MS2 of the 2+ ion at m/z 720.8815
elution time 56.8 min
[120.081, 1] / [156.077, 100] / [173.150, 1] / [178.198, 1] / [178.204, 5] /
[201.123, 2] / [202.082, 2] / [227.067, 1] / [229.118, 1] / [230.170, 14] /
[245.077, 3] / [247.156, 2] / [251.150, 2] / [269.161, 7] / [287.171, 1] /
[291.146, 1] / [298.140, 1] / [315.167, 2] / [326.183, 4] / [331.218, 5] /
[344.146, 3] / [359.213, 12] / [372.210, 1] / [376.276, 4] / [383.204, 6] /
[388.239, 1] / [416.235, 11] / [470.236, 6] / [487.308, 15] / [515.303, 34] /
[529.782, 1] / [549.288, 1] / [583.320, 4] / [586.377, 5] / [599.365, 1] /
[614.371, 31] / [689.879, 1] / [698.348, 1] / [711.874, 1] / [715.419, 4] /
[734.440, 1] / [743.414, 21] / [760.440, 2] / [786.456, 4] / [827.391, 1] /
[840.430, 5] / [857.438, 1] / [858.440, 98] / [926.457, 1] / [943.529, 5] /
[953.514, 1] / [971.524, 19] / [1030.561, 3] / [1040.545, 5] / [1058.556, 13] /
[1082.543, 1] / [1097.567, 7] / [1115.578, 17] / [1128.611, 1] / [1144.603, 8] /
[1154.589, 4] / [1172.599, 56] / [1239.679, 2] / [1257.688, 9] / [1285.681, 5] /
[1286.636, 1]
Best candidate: [+229.1629]-EGVVEDLSGGIH (99%)
Calculated mass: 1439.7459 Da; Precursor error: +1.8 ppm; Intensity explained: 94%; Backbone bonds with an ion: 11 of 11; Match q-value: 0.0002; Residues whose order the peaks leave open: none
Annotation: 156.077 [y1]; 858.440 [b6]; 1172.599 [b10]; 515.303 [b3]; 614.371 [b4]; 743.414 [b5]; 971.524 [b7]; 1115.578 [b9]; 487.308 [a3]; 230.170 [intact tag]; 1058.556 [b8]; 359.213 [b1]; 416.235 [b2]; 1257.688 [a11]; 1144.603 [a10]; 269.161 [y2]; 1097.567 [b9-H2O]; 383.204 [y4]; 470.236 [y5]; 1285.681 [b11]; 586.377 [a4]; 331.218 [a1]; 840.430 [b6-H2O]; 943.529 [a7]; 1040.545 [b8-H2O]; 1154.589 [b10-H2O]; 583.320 [y6]; 715.419 [a5]; 326.183 [y3]; 245.077 [internal-ED]; 1030.561 [a8]; 344.146 [internal-VED]; 315.167 [internal-LSGG]; 201.123 [internal-LS]; 251.150 [y2-H2O]; 202.082 [internal-SGG]; 711.874 [prec-H2O++]; 229.118 [internal-VE]; 698.348 [y7]; 926.457 [y9]; 953.514 [b7-H2O]; 827.391 [y8]; 227.067 [internal-ED-H2O]; 1082.543 [y11]; 388.239 [a2]

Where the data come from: The sample was prepared from Mus musculus. Sample conditions: run type: fraction series; material: liver; genotype: Hlcs floxed; time: 24 h fasted; tmt mix: eGFP-injected control and iCre-injected Hlcs liver knockout; fraction: 12. Protease for the digest: trypsin. Instrument = Orbitrap Fusion Lumos; fragmentation = HCD.